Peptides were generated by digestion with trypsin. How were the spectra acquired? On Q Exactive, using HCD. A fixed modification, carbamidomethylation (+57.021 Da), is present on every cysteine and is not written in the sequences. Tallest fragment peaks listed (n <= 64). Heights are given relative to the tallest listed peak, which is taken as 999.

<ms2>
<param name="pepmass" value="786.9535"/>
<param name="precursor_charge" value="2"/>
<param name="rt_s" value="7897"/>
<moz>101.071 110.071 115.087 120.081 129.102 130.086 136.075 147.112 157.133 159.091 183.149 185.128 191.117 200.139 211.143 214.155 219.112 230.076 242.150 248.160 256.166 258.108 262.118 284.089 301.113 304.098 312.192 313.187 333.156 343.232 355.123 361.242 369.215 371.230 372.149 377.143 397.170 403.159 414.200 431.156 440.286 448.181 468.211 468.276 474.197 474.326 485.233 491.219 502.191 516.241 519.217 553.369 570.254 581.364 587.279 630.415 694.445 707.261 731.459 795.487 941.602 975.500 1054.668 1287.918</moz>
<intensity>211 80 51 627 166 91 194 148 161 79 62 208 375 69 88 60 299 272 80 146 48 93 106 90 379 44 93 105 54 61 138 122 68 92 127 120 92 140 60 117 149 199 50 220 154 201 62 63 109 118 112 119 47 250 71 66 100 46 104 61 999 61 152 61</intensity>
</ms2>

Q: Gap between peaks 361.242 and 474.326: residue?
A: The residue mass of leucine or isoleucine (L/I) is 113.084, which matches the gap of 113.084.

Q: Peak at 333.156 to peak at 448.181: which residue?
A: Observed difference: 115.025. Matching residue: aspartate (D). Residue mass: 115.027.

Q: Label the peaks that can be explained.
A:
147.112: y1 +K
248.160: y2 +T
361.242: y3 +L
474.326: y4 +I
630.415: y6 +GV
731.459: y7 +T
941.602: y9 +PL
219.112: b2 +AF
333.156: b3 +N
448.181: b4 +D
519.217: b5 +A
129.102: y1-H2O
130.086: y1-NH3
343.232: y3-H2O
431.156: b4-NH3
502.191: b5-NH3
191.117: a2
157.133: internal AL-CO
183.149: internal LP-CO
185.128: internal AL
211.143: internal LP
230.076: internal ND
262.118: internal FN
301.113: internal NDA
312.192: internal PLT
371.230: internal LTGV
377.143: internal FND
414.200: internal NDAL
468.276: internal PLTGV
581.364: internal PLTGVI
120.081: imm. F

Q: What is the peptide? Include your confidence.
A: AFNDALPLTGVILTK (almost certain)